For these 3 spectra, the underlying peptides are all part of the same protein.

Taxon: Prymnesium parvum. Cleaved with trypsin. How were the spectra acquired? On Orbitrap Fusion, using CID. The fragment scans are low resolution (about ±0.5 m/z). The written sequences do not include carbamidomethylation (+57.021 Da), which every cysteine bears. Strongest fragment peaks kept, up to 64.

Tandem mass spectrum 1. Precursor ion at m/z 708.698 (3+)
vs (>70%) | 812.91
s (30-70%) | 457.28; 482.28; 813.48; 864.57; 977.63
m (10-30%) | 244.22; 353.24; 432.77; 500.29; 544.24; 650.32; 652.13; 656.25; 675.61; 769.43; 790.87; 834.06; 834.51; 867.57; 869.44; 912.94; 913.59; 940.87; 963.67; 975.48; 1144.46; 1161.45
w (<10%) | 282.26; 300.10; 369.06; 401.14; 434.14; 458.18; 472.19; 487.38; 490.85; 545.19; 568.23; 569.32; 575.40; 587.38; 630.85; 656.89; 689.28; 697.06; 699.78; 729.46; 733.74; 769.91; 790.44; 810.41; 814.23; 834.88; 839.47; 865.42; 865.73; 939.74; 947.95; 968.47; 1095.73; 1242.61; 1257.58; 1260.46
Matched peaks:
282.26,b3-H2O+
300.10,b3+
432.77,y8++
482.28,y4+
500.29,b5+
575.40,y10++
587.38,b6+
630.85,b11++
652.13,y17+++
689.28,y12++
769.43,y13++
812.91,y14++
864.57,y8+
865.42,y8+ isotope
869.44,y15++
912.94,y16++
963.67,y9+
968.47,y17-H2O++
975.48,b9+ or b18++
977.63,y17++
1161.45,b10+
1242.61,b11-H2O+
1260.46,b11+
Peptide matches:
1) VAESISCDIWVPATLHAVR [very strong]

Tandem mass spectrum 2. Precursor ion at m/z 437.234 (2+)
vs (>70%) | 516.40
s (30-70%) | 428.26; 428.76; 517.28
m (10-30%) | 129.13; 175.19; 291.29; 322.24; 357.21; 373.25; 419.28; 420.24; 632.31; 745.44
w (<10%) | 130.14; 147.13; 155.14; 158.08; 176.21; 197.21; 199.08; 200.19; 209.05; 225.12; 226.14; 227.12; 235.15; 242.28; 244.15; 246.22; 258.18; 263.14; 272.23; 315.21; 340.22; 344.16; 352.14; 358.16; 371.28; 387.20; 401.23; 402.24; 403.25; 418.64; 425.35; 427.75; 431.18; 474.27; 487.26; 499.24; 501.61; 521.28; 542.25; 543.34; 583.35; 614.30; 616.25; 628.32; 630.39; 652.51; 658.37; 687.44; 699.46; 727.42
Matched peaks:
129.13,y1-H2O+
147.13,y1+
225.12,b2-NH3+
242.28,b2+
291.29,y3+
340.22,b3-NH3+
357.21,b3+
358.16,b3+ isotope
373.25,y7++
402.24,y4-H2O+
420.24,y4+
428.26,parent-H2O++
499.24,y5-H2O+
517.28,y5+
583.35,b5+
614.30,y6-H2O+
632.31,y6+
745.44,y7+
Peptide matches:
1) KLDPESGK [very strong]

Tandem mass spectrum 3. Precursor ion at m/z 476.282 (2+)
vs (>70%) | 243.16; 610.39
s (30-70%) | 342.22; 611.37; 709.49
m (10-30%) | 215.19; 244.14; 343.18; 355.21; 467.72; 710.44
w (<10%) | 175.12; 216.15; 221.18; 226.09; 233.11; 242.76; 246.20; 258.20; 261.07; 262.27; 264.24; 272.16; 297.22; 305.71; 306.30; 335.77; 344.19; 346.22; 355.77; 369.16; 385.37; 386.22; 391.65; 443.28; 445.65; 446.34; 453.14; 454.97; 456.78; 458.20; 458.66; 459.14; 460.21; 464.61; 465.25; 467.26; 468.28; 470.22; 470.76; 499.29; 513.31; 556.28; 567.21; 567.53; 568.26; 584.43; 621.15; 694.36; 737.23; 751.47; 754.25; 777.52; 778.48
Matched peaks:
175.12,y1+
215.19,a2+
243.16,b2+
305.71,y5++
342.22,b3+
355.21,y6++
385.37,y3+
386.22,y3+ isotope
467.26,parent-H2O++
567.21,b5+
610.39,y5+
611.37,y5+ isotope
709.49,y6+
710.44,y6+ isotope
777.52,b7+
778.48,b7+ isotope
Peptide matches:
1) IEVPQPLR [very strong]

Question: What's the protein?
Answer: Ferredoxin--nitrite reductase, chloroplastic (AB1Y20_004709, A0AB34IXA9).

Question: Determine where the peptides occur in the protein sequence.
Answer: VAESISCDIWVPATLHAVR (311-329), IEVPQPLR (513-520), KLDPESGK (547-554).

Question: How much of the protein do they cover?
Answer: In residues: 35 of 608, or 6%.